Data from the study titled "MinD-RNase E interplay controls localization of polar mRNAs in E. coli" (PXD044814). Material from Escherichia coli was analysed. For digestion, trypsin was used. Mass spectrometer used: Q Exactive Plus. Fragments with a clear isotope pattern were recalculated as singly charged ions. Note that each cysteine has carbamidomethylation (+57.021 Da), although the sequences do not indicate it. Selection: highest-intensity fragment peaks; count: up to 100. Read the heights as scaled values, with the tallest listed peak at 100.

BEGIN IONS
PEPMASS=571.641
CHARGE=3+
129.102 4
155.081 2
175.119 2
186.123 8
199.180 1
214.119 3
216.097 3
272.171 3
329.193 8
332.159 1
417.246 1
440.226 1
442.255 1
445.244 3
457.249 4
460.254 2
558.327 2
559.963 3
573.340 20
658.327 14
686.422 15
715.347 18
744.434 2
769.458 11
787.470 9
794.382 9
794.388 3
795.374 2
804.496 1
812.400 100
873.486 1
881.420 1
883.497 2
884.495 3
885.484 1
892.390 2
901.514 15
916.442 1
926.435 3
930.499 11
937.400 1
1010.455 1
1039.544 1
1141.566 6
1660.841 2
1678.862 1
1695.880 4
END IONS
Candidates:
  KPSFLITNPGSNQGPR: 99%
Formula: C75H121N23O23 | Share of listed intensity explained: 79% | Bond coverage: 11 of 15 | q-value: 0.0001 | Source protein: Alkyl hydroperoxide reductase subunit F (ahpF, P35340) | Location: 62-77 | Observed mass: 1711.901 Da | Order not shown by the fragments: K1-F4, S11-N12
Marked peaks:
175.119	y1
272.171	y2
329.193	y3
457.249	y4
658.327	y6
715.347	y7
812.400	y8
926.435	y9
460.254	b4
573.340	b5
686.422	b6
787.470	b7
901.514	b8
440.226	y4-NH3
794.388	y8-H2O
795.374	y8-NH3
1010.455	y10-NH3
769.458	b7-H2O
883.497	b8-H2O
884.495	b8-NH3
442.255	b8-H2O^2
155.081	internal-PG
216.097	internal-TN
332.159	internal-PSF
445.244	internal-PSFL
558.327	internal-PSFLI